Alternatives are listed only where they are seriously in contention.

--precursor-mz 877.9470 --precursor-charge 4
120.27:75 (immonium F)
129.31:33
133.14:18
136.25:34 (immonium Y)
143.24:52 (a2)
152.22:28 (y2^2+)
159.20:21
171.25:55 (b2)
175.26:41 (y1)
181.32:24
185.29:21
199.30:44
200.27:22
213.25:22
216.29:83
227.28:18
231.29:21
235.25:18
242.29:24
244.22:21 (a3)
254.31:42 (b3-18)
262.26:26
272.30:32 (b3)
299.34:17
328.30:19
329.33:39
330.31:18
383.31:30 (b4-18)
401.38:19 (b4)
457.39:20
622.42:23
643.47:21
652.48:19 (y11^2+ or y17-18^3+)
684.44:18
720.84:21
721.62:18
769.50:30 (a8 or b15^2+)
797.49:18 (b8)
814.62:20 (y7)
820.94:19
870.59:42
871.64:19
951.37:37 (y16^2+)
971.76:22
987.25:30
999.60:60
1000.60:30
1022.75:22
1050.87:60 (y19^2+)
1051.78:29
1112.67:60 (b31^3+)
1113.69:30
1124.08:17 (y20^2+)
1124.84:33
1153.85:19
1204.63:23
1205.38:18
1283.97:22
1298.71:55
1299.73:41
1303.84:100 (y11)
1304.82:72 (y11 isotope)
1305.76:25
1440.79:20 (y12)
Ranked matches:
* GITEPTPTFSAC(+57.02)FGAAFLSLHPTQYAEVLVKR (90%)
Modifications: carbamidomethylation on C12
Elemental formula: C161H246N40O46S
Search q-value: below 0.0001
Protein: Phosphoenolpyruvate carboxykinase (ATP) (pckA, Q8X733)
Position in protein: 397-428
Taxon: Escherichia coli
Observed mass: 3507.759 Da
Residues the ladder does not order: G1-I2, P5-T8, F9-C12, G14-A16, F17-L20, P22-Y25, A26-V30

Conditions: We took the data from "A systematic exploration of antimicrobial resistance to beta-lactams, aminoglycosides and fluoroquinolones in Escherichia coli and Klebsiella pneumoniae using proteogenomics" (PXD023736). The sample was taken from Escherichia coli. The proteins underwent trypsin digestion. Run on Orbitrap Fusion Lumos, fragmented with HCD. Fragment m/z values are accurate only to about 0.5.